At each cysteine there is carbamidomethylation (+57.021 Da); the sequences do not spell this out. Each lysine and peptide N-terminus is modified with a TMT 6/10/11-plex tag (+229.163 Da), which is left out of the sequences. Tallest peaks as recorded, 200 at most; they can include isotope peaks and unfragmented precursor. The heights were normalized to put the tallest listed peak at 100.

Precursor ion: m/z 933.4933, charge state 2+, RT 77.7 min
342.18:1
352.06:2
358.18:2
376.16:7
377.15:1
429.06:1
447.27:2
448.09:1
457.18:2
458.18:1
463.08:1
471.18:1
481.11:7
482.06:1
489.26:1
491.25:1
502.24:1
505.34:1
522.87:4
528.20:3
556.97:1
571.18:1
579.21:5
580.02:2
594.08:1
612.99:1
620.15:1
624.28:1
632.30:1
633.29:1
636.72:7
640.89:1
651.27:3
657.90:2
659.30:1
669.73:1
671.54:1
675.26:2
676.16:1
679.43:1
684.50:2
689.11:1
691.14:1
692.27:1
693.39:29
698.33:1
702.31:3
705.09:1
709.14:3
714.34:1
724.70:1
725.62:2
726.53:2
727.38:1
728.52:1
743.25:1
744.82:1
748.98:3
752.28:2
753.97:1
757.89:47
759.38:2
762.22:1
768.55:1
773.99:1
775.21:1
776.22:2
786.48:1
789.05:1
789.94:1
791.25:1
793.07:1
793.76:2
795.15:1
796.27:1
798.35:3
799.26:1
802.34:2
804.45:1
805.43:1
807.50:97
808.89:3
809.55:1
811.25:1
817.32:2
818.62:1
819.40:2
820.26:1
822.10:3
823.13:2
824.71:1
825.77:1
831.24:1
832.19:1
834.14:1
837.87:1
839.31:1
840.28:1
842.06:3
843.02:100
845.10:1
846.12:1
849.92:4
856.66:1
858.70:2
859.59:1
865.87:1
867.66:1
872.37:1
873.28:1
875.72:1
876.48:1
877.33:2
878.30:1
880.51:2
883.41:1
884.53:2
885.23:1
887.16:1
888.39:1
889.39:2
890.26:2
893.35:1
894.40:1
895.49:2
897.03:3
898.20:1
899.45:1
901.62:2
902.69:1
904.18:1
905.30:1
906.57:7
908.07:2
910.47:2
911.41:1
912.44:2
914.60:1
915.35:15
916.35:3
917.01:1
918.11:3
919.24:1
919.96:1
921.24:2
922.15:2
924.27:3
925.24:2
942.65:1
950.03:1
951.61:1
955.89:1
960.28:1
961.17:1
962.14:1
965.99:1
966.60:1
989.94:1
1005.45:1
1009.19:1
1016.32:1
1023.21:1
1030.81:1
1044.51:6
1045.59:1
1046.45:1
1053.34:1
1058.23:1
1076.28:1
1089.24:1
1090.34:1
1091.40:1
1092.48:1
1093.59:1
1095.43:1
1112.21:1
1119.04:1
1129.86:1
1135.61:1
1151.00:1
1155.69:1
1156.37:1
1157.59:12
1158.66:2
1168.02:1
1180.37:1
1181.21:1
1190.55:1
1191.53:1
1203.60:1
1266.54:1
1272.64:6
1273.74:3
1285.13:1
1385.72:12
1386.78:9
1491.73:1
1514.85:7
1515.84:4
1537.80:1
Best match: VEMLDNLLDIEVAY
Posterior probability: 90%
Could also be: none in contention
Explained intensity: 12%; Backbone bonds with an ion: 6 of 13; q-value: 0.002; Species: Homo sapiens; Observed mass: 1864.972 Da; Stretches of unproven order: V1-L4, D5-L7, V12-Y14
Explained peaks: 481.11 y4, 482.06 y4 M+1, 702.31 b4, 1044.51 b7, 1045.59 b7 M+1, 1157.59 b8, 1158.66 b8 M+1, 1272.64 b9, 1273.74 b9 M+1, 1385.72 b10, 1386.78 b10 M+1, 1514.85 b11, 1515.84 b11 M+1

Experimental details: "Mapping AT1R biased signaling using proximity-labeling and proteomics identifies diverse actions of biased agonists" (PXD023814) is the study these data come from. Organism: Homo sapiens. Sample conditions: material: cells (streptavidin-enriched proximity-labeled proteins); genotype: doxycycline-inducible AT1R-APEX overexpression; extract: biotin-streptavidin enrichment; method: TMT multiplexed labeling, Orbitrap. Proteins were digested with trypsin. The technique used to fragment the peptides was CID. Fragment tolerance: 0.5 m/z.